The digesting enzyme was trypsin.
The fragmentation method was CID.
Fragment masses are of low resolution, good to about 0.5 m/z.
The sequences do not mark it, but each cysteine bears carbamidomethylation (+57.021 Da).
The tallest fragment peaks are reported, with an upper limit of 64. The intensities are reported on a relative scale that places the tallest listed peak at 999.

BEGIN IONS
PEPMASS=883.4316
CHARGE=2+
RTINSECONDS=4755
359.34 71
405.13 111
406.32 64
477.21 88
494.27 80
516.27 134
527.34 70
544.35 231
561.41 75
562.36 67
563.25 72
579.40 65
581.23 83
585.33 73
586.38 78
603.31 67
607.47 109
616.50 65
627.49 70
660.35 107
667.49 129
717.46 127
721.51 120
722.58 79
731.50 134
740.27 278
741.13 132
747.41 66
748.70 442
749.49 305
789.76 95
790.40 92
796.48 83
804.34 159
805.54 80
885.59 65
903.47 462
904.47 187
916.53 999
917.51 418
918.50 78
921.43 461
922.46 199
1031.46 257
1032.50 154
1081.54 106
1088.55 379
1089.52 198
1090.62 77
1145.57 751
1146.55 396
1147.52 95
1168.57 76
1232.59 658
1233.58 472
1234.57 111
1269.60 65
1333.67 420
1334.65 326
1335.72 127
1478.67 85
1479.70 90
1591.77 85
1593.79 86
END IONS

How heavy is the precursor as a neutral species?
Multiplying (m/z − 1.00728) by 2 gives a neutral mass of 1764.849 Da.

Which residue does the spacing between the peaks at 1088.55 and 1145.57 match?
The peaks are 57.02 apart, matching glycine (G) with residue mass 57.02.

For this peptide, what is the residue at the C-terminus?
It is arginine (R).

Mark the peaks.
y3+ 359.34 | y5+ 544.35 | y9+ 916.53 | y10+ 1031.46 | y11+ 1088.55 | y12+ 1145.57 | y13+ 1232.59 | y14+ 1333.67 | y14++ 667.49 | y15++ 748.70 | b10+ 921.43 | b16+ 1478.67 | b17+ 1591.77 | y5-NH3+ 527.34 | y15-NH3+ 1479.70 | b5-H2O+ 516.27 | b6-H2O+ 603.31 | b7-H2O+ 660.35 | b8-H2O+ 717.46 | b10-H2O+ 903.47 | b10-H2O+ iso1 904.47 | y9+ iso1 917.51 | b10+ iso1 922.46 | y10+ iso1 1032.50 | y11+ iso1 1089.52 | y12+ iso1 1146.55 | y13+ iso1 1233.58 | y14+ iso1 1334.65

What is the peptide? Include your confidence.
* IGVYTSGGDAPGM(+15.99)NAAIR, very high

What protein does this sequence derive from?
ATP-dependent 6-phosphofructokinase (pfkA, A0A1Z3N4X1, Bdellovibrio bacteriovorus), residues 11 to 28.

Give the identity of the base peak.
m/z 916.53: y9+, the last 9 residues (APGMNAAIR), charge 1+.

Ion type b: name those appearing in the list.
b10, b16 and b17.

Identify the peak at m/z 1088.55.
m/z 1088.55, ion y11+, the last 11 residues (GDAPGMNAAIR), charge 1+.